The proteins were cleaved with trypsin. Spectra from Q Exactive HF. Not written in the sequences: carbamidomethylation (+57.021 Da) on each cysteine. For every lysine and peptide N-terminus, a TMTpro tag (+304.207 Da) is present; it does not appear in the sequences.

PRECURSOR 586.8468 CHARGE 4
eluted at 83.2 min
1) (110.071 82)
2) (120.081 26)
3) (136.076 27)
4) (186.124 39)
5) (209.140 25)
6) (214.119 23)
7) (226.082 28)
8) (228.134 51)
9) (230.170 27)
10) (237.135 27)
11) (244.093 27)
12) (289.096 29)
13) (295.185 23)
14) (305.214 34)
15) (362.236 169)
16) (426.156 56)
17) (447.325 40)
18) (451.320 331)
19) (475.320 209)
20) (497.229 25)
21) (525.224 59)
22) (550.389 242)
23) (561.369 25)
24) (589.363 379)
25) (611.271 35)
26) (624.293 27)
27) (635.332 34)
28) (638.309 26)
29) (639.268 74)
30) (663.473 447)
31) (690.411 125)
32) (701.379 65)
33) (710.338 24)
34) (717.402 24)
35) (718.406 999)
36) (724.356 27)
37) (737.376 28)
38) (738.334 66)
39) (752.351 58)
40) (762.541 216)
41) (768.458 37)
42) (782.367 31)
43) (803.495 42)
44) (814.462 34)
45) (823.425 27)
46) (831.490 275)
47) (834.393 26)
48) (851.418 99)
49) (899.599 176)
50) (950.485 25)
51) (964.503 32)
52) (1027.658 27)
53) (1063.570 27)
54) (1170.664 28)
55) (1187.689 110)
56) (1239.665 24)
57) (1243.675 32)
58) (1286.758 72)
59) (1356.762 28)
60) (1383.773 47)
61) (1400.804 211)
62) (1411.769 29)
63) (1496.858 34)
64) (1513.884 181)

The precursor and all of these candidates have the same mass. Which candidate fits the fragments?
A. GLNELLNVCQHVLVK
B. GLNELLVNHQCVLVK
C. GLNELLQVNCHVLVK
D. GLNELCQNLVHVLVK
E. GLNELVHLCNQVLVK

GLNELLNVCQHVLVK, choice A.

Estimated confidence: 99%
Peak annotations: b4 718.406, y3 663.473, b3 589.363, y1 451.320, b5 831.490, y2 550.389, y4 762.541, y9 1400.804, b2 475.320, y10 1513.884, y5 899.599, b1 362.236, a4 690.411, y7 1187.689, imm H 110.071, y8 1286.758, b4-NH3 701.379, int VCQH 525.224, int CQH 426.156, int LN 228.134, y9-NH3 1383.773, a5 803.495, a2 447.325, int NV-CO 186.124, b5-NH3 814.462, y10-NH3 1496.858, whole tag 305.214, int CQ 289.096, int NE-H2O 226.082, y7-NH3 1170.664, int HV 237.135, int NE 244.093, y6 1027.658, int HV-CO 209.140, a3 561.369, int NV 214.119